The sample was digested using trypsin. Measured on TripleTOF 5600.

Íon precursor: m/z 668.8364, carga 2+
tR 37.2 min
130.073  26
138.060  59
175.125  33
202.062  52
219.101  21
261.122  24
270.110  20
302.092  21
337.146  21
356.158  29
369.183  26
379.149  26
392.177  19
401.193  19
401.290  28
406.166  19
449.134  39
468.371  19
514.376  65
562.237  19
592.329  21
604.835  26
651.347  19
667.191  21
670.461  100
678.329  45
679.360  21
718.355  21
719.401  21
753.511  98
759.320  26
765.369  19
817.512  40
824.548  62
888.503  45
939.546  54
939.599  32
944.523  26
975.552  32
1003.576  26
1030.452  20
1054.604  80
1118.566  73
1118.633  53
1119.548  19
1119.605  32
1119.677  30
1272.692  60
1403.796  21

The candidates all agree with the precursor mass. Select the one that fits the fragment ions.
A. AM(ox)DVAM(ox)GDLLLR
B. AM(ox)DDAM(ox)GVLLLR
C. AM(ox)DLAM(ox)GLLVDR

The answer is B.

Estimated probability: 0.99
Labelled peaks: 175.125 y1 | 270.110 b3-CH4SO | 401.290 y3 | 449.134 b4 | 514.376 y4 | 667.191 b6 | 670.461 y6 | 753.511 y7-CH4SO | 817.512 y7 | 824.548 y8-CH4SO | 888.503 y8 | 1003.576 y9 | 1054.604 y10-CH4SO | 1118.566 y10